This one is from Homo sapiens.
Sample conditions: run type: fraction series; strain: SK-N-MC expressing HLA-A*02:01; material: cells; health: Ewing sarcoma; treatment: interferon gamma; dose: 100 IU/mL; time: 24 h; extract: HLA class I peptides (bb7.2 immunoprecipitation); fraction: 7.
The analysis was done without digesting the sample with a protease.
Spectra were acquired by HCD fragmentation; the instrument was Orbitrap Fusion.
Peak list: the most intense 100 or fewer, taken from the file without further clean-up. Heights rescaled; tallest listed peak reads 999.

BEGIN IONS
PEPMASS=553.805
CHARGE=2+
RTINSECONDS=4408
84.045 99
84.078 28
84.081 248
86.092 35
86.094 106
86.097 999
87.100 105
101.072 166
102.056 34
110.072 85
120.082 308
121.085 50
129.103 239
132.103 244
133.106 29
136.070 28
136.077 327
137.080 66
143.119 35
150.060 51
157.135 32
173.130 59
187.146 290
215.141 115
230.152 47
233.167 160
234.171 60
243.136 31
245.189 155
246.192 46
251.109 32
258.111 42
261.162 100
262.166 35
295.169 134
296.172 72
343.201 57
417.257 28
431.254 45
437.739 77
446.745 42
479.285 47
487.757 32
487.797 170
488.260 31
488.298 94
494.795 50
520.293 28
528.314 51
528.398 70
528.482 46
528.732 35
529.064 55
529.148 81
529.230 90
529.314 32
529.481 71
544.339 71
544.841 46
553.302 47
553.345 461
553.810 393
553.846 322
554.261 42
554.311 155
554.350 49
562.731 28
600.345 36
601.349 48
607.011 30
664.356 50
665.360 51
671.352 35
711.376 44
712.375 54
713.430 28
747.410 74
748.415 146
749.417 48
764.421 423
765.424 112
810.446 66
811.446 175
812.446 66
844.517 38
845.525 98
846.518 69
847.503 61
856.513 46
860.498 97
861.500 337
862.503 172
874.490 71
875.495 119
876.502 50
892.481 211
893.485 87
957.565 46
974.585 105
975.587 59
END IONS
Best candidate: TLQPRLFTM
P(correct): 99%
Other candidates: none found
Share of listed intensity explained: 37%
Bond coverage: 4 of 8
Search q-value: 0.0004
Taxon: Homo sapiens
Residues whose order the peaks leave open: T1-L2, P4-F7
What each peak is: 84.045 [imm Q-NH3], 86.097 [imm L/I], 87.100 [imm L/I M+1], 101.072 [imm Q], 120.082 [imm F], 121.085 [imm F M+1], 150.060 [y1], 187.146 [a2], 215.141 [b2], 251.109 [y2], 343.201 [b3], 437.739 [y7-H2O²⁺], 446.745 [y7²⁺], 479.285 [b8²⁺], 553.810 [prec²⁺], 554.311 [prec²⁺ M+1], 764.421 [y6], 765.424 [y6 M+1], 856.513 [b7], 892.481 [y7], 893.485 [y7 M+1], 957.565 [b8]